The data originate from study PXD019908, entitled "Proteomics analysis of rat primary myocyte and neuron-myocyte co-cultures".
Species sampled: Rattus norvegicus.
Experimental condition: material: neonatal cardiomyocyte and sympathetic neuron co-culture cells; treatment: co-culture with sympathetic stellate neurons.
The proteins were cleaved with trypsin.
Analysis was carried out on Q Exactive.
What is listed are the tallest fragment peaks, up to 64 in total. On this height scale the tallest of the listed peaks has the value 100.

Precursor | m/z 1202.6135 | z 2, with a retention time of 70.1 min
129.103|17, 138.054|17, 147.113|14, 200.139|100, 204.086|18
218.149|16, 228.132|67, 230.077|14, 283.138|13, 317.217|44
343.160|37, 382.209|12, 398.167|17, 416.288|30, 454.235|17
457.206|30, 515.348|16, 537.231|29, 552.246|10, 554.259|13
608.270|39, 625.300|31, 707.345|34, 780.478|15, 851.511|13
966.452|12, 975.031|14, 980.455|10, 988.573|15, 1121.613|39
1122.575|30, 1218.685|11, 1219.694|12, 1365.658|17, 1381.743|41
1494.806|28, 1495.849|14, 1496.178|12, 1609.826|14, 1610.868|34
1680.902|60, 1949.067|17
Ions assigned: y1-H2O+ = 129.103, y1+ = 147.113, a2+ = 200.139, y2+ = 218.149, b2+ = 228.132, internal DN = 230.077, internal NPA = 283.138, y3+ = 317.217, b3+ = 343.160, internal NPAV = 382.209, internal DNPA = 398.167, y4+ = 416.288, b4+ = 457.206, y5+ = 515.348, b5-NH3+ = 537.231, b5+ = 554.259, b6-NH3+ = 608.270, b6+ = 625.300, b7-NH3+ = 707.345, y7+ = 780.478, y8+ = 851.511, y9+ = 988.573, y12+ = 1381.743, y13+ = 1494.806, y14+ = 1609.826, y15+ = 1680.902
Call: NIDNPAVADIYTEHAHQVVVAK [almost certain, 99%]
Modifications: none | Error: -2.4 ppm | Intensity explained: 73% | Backbone bonds with an ion: 17 of 21 | Organism: Rattus norvegicus | Precursor neutral mass: 2403.212 Da